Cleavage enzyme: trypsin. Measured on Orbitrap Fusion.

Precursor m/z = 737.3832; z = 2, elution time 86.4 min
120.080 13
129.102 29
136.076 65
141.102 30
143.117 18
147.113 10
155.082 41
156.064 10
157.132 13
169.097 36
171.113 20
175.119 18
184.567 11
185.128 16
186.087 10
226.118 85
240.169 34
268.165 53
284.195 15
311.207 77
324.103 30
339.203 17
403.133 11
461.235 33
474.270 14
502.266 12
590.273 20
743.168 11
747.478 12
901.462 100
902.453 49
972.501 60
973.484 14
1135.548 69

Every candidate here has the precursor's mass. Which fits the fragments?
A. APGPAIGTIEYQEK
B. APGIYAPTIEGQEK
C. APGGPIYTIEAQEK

Option B: APGIYAPTIEGQEK.

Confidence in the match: almost certain
Peak labels:
901.462	y8
226.118	b3
311.207	a4
1135.548	y10
136.076	Imm-Y
972.501	y9
268.165	internal PGI
155.082	internal PG
169.097	b2
461.235	y4
141.102	a2
129.102	y1-H2O
590.273	y5
171.113	internal GI
143.117	internal GI-CO
339.203	b4
474.270	a5
502.266	b5
147.113	y1
186.087	internal GQ